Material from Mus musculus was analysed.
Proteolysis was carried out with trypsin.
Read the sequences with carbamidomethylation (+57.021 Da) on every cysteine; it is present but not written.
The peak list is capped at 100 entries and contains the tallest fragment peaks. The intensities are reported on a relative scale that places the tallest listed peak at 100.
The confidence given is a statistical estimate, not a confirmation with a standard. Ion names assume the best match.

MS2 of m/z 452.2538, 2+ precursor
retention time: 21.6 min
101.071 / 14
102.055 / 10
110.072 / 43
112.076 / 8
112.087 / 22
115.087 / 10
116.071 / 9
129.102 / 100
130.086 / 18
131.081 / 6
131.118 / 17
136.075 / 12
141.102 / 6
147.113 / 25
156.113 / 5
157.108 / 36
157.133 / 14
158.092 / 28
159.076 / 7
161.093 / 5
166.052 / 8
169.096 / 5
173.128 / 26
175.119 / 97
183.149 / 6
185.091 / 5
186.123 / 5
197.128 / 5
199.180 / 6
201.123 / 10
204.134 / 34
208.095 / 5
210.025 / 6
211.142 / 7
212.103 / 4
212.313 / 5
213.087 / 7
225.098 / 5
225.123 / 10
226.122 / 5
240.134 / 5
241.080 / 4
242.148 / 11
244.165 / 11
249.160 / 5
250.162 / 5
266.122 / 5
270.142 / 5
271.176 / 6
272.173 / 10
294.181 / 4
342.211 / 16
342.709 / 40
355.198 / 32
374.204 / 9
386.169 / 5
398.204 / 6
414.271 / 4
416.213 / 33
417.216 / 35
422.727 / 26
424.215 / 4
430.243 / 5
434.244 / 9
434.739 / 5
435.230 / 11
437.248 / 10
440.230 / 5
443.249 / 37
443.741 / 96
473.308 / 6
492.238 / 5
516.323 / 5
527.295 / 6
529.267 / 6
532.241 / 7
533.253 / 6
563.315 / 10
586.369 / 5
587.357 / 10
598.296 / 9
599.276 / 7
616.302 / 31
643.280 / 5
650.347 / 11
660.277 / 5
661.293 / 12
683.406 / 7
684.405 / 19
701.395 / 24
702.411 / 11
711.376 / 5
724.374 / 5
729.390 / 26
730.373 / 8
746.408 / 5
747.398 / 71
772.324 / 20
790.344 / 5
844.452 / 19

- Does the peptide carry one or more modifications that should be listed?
  The answer is no.

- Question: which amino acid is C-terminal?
  Residue: arginine (R).

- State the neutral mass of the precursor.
  The expression (m/z − 1.00728) × 2 evaluates to 902.493 Da.

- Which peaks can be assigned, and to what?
  175.12 [y1 +R], 563.32 [y5], 650.35 [y6 +S], 747.40 [y7 +P], 374.20 [y7++], 529.27 [b5], 616.30 [b6 +S], 729.39 [b7 +L], 157.11 [y1-H2O], 158.09 [y1-NH3], 271.18 [y2-NH3], 730.37 [y7-NH3], 598.30 [b6-H2O], 599.28 [b6-NH3], 711.38 [b7-H2O], 701.40 [a7], 443.25 [precursor-H2O++], 443.74 [precursor-NH3++], 112.09 [imm R-NH3]

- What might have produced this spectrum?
  RPSTSSLR - firm

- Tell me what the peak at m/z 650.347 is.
  mz=650.347; ion=y6; description=the last 6 residues (STSSLR), charge 1+

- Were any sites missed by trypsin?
  No, none.

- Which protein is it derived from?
  Fibroblast growth factor receptor substrate 3 (Frs3, Q91WJ0), residues 165 to 172.

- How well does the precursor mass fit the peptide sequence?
  Theoretical m/z = 452.2540, thus error = -0.4 ppm.